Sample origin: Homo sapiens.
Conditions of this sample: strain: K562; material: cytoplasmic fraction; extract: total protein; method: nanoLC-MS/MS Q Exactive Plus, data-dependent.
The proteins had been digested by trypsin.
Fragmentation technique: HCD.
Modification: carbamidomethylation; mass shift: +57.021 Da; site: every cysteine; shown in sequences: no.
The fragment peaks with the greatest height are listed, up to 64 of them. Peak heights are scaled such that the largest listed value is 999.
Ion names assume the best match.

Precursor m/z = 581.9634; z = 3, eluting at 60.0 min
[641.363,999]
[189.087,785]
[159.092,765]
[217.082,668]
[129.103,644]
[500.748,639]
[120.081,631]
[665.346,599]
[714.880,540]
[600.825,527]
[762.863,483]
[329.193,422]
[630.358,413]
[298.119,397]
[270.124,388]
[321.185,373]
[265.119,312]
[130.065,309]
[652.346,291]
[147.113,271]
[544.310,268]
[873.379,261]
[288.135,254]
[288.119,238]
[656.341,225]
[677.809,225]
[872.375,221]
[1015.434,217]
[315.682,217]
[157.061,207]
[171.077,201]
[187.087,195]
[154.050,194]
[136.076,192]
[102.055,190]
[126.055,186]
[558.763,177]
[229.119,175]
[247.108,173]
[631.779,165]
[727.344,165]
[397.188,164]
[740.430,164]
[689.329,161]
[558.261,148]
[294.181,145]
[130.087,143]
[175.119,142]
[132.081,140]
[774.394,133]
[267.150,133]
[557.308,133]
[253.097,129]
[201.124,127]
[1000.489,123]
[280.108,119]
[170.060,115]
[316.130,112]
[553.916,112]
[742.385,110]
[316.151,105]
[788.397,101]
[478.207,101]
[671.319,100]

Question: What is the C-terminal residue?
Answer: Lysine [K].

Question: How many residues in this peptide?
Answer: The peptide is 16 residues long.

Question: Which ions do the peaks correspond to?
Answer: y1+ +K = 147.11, y5+ = 544.31, y6+ +P = 641.36, y6++ = 321.19, y7+ +V = 740.43, y11++ = 557.31, y12++ +S = 600.83, y13++ +E = 665.35, y14++ +V = 714.88, b2+ +EW = 316.13, y1-H2O+ = 129.10, y1-NH3+ = 130.09, y13-H2O++ = 656.34, b2-H2O+ = 298.12, b3-H2O+ = 397.19, a1+ = 102.06, a2+ = 288.14, int. VPP = 294.18, int. VES = 316.15, imm. W = 159.09

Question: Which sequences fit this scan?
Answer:
1) EWVESMGGKVPPATQK [secure, 99%]

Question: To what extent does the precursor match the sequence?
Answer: Theoretical m/z 581.9627; mass error +1.3 ppm.